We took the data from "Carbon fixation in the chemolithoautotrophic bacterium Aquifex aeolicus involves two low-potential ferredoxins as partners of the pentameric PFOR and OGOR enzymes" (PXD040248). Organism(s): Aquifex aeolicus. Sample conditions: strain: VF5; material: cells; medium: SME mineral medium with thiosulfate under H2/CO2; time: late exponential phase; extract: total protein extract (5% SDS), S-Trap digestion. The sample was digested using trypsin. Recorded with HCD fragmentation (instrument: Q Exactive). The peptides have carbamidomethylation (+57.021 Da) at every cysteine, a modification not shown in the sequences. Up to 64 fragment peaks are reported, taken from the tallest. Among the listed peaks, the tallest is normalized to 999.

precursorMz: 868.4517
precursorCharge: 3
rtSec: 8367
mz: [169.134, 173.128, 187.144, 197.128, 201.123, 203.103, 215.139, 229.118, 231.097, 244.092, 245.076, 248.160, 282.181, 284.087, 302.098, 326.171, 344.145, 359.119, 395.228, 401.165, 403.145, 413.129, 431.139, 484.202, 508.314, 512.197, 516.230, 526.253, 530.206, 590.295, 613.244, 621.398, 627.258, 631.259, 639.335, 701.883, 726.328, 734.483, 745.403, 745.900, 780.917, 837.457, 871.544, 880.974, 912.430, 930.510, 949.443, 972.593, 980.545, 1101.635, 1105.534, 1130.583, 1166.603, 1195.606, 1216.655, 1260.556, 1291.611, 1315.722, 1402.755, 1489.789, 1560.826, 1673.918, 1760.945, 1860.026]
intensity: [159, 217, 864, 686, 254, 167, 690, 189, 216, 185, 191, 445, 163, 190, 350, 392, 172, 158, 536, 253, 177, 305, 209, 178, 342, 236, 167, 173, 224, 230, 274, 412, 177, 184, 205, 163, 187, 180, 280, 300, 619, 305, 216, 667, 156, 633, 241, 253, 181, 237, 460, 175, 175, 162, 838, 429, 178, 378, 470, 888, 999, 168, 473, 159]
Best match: LTEGDEVVSIASSVDETHILLFTK 0.99
Formula: C115H187N27O41
Calculated monoisotopic mass: 2602.3378 Da
Precursor error: -1.7 ppm
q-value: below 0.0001
From protein: Type 2 topoisomerase subunit A (gyrA, O67108)
Position in protein: 605-628
Species: Aquifex aeolicus
Precursor neutral mass: 2602.333 Da
Assigned peaks:
1560.826 y14
1489.789 y13
187.144 a2
1216.655 y10
215.139 b2
197.128 b2-H2O
880.974 y16^2+
930.510 y17^2+
780.917 y14^2+
395.228 y3
1760.945 y16
1402.755 y12
248.160 y2
621.398 y5
326.171 b3-H2O
1315.722 y11
302.098 EGD internal
508.314 y4
837.457 y15^2+
745.900 y13^2+ isotope
745.403 y13^2+
201.123 SI internal
401.165 GDEV internal
972.593 y8
1101.635 y9
173.128 SI-CO internal
231.097 TE internal
871.544 y7
431.139 EGDE internal
245.076 DE internal
284.087 EGD-H2O internal
229.118 EV internal
726.328 b7-H2O
734.483 y6
403.145 TEGD internal
627.258 b6-H2O
1130.583 y21^2+
344.145 DEV internal
1673.918 y15
203.103 TE-CO internal
516.230 b5
701.883 y12^2+
1860.026 y17
912.430 b9-H2O